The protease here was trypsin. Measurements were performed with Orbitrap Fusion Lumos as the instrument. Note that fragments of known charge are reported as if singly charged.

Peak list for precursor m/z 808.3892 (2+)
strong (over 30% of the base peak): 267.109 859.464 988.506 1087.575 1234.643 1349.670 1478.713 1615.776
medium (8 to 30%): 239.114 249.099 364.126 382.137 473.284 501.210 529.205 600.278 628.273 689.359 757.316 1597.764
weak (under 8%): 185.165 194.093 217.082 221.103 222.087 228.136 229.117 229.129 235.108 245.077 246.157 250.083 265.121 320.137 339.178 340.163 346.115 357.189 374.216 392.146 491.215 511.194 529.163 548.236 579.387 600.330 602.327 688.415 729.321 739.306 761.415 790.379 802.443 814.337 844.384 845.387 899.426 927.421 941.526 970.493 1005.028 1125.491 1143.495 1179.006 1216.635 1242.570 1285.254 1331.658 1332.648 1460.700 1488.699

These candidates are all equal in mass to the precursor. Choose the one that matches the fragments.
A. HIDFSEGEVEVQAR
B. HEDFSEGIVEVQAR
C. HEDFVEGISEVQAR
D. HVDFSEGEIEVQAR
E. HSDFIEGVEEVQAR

The answer is C.

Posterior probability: 99%
Identified fragments:
int(SE) 217.082
int(VQ) 228.136
int(VE) 229.117
y2-NH3 229.129
a2 239.114
int(ED) 245.077
y2 246.157
b2-H2O 249.099
b2 267.109
y3-NH3 357.189
b3-H2O 364.126
y3 374.216
b3 382.137
int(EDF) 392.146
y4 473.284
int(EDFV) 491.215
a4 501.210
b4-H2O 511.194
b4 529.205
a5 600.278
y5 602.327
b5 628.273
y6 689.359
a6 729.321
b6-H2O 739.306
b6 757.316
y7 802.443
b7 814.337
y8 859.464
a8 899.426
b8 927.421
y9-H2O 970.493
y9 988.506
y10 1087.575
b10-H2O 1125.491
b10 1143.495
y11-H2O 1216.635
y11 1234.643
b11 1242.570
y12-H2O 1331.658
y12-NH3 1332.648
y12 1349.670
y13-H2O 1460.700
y13 1478.713
prec 1615.776